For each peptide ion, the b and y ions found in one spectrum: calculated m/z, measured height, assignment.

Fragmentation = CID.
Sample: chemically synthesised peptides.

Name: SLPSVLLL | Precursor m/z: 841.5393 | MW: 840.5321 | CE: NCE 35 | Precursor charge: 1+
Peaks
245.186,"4"[y2] 298.176,"6"[b3]
358.270,"37"[y3] 385.208,"7"[b4]
457.338,"33"[y4] 484.277,"78"[b5]
544.370,"4"[y5] 597.361,"50"[b6]
641.423,"83"[y6] 710.445,"100"[b7]
754.507,"37"[y7]

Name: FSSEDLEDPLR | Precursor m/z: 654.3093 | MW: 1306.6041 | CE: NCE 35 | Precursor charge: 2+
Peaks
235.108,"13"[b2] 288.203,"2"[y2]
315.166,"1"[y5++] 322.140,"1"[b3]
385.256,"93"[y3] 429.222,"1"[y7++]
451.182,"10"[b4] 493.743,"2"[y8++]
500.283,"86"[y4] 537.259,"21"[y9++]
566.209,"21"[b5] 580.775,"8"[y10++]
629.325,"100"[y5] 679.293,"17"[b6]
742.409,"56"[y6] 808.336,"26"[b7]
857.436,"73"[y7] 923.363,"48"[b8]
986.479,"23"[y8] 1073.511,"74"[y9]
1133.500,"9"[b10] 1160.543,"13"[y10]

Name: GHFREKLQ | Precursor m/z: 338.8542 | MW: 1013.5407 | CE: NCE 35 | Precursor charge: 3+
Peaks
147.076,"7"[y1] 195.088,"28"[b2]
249.632,"4"[b4++] 259.153,"3"[y4++]
260.160,"2"[y2] 314.154,"5"[b5++]
378.201,"9"[b6++] 388.255,"2"[y3]
410.737,"100"[y6++] 434.743,"29"[b7++]
479.267,"7"[y7++]

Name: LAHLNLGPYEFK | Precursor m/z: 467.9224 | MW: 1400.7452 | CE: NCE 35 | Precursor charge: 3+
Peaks
275.161,"2"[b5++] 294.181,"11"[y2]
322.187,"2"[b3] 331.703,"6"[b6++]
342.174,"59"[y5++] 360.214,"30"[b7++]
370.684,"33"[y6++] 408.740,"3"[b8++]
423.224,"3"[y3] 427.226,"8"[y7++]
435.271,"1"[b4] 490.272,"2"[b9++]
540.790,"2"[y9++] 549.314,"12"[b5]
554.793,"9"[b10++] 586.287,"12"[y4]
609.319,"2"[y10++] 628.327,"1"[b11++]
644.838,"3"[y11++] 662.398,"14"[b6]
683.340,"100"[y5] 719.420,"28"[b7]
740.361,"17"[y6]

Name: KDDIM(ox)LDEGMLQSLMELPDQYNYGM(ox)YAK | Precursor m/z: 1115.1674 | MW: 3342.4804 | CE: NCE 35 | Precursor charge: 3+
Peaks
472.240,"2"[b4] 585.270,"5"[y5]
619.276,"2"[b5] 634.766,"1"[y10++]
639.291,"1"[b11++] 683.293,"17"[y11++]
703.321,"1"[b12++] 732.360,"5"[b6]
739.835,"6"[y12++] 746.837,"3"[b13++]
748.333,"5"[y6] 803.379,"4"[b14++]
804.356,"3"[y13++] 847.387,"4"[b7]
862.376,"8"[y7] 868.899,"4"[b15++]
869.876,"5"[y14++] 926.418,"3"[y15++]
933.420,"15"[b16++] 969.934,"2"[y16++]
976.429,"10"[b8] 989.962,"26"[b17++]
1025.440,"9"[y8] 1033.451,"4"[b9]
1038.489,"5"[b18++] 1090.506,"5"[y18++]
1096.002,"4"[b19++] 1153.498,"4"[y9]
1160.031,"2"[b20++] 1164.491,"4"[b10]
1241.563,"5"[b21++] 1249.058,"2"[y21++]
1268.525,"4"[y10] 1277.575,"4"[b11]
1298.584,"5"[b22++] 1306.571,"1"[y22++]
1363.113,"2"[y23++] 1365.578,"100"[y11]
1380.116,"3"[b23++] 1405.634,"5"[b12]
1408.627,"2"[b24++] 1436.631,"2"[y24++]
1478.662,"10"[y12] 1482.145,"3"[b25++]
1492.666,"2"[b13] 1563.676,"3"[b26++]
1599.195,"4"[b27++] 1605.750,"5"[b14]
1607.705,"8"[y13] 1736.790,"1"[b15]
1738.745,"6"[y14] 1865.833,"2"[b16]
1978.917,"7"[b17]

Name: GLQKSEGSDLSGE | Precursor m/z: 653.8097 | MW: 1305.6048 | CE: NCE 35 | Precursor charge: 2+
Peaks
205.082,"16"[y2] 292.114,"40"[y3]
299.171,"15"[b3] 405.198,"17"[y4]
427.266,"15"[b4] 451.714,"3"[b9++]
504.728,"2"[y10++] 508.256,"9"[b10++]
514.298,"15"[b5] 520.225,"31"[y5]
551.772,"46"[b11++] 568.757,"79"[y11++]
580.283,"27"[b12++] 607.257,"25"[y6]
625.299,"11"[y12++] 643.341,"54"[b6]
664.278,"30"[y7] 700.362,"18"[b7]
787.394,"35"[b8] 793.321,"17"[y8]
880.353,"29"[y9] 902.421,"24"[b9]
1008.448,"26"[y10] 1015.505,"100"[b10]
1102.537,"46"[b11] 1136.507,"8"[y11]
1159.559,"12"[b12]

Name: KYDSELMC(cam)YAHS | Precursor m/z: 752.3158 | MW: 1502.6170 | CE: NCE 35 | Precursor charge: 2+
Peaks
243.109,"7"[y2] 292.166,"4"[b2]
314.146,"5"[y3] 384.644,"3"[y6++]
407.193,"11"[b3] 434.199,"2"[b7++]
441.186,"2"[y7++] 477.209,"24"[y4]
494.225,"3"[b4] 549.223,"1"[y9++]
595.746,"3"[b9++] 606.737,"4"[y10++]
623.267,"12"[b5] 631.265,"6"[b10++]
637.240,"23"[y5] 688.268,"19"[y11++]
699.794,"100"[b11++] 736.351,"17"[b6]
768.280,"17"[y6] 867.392,"15"[b7]
881.364,"21"[y7] 1010.407,"9"[y8]
1027.422,"10"[b8] 1097.439,"20"[y9]
1190.486,"22"[b9] 1212.466,"20"[y10]
1261.523,"46"[b10] 1375.529,"24"[y11]

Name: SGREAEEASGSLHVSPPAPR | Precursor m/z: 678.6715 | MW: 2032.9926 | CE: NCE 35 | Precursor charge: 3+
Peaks
251.124,"2"[b5++] 269.161,"2"[y5++]
272.172,"2"[y2] 301.162,"2"[b3]
312.677,"1"[y6++] 343.209,"1"[y3]
380.167,"1"[b7++] 415.686,"1"[b8++]
430.741,"19"[y8++] 440.262,"6"[y4]
459.202,"1"[b9++] 487.283,"3"[y9++]
501.242,"2"[b5] 530.799,"4"[y10++]
537.314,"44"[y5] 559.309,"3"[y11++]
587.770,"2"[b12++] 602.825,"4"[y12++]
624.346,"100"[y6] 630.284,"7"[b6]
638.344,"10"[y13++] 656.300,"79"[b13++]
702.865,"3"[y14++] 705.834,"26"[b14++]
723.415,"49"[y7] 749.350,"35"[b15++]
759.327,"7"[b7] 767.386,"2"[y15++]
797.876,"3"[b16++] 802.905,"3"[y16++]
830.364,"6"[b8] 846.403,"2"[b17++]
860.474,"23"[y8] 867.426,"5"[y17++]
881.921,"10"[b18++] 917.396,"3"[b9]
930.448,"2"[b19++] 945.477,"1"[y18++]
973.558,"2"[y9] 974.417,"4"[b10]
1060.590,"1"[y10] 1061.449,"8"[b11]
1174.533,"34"[b12]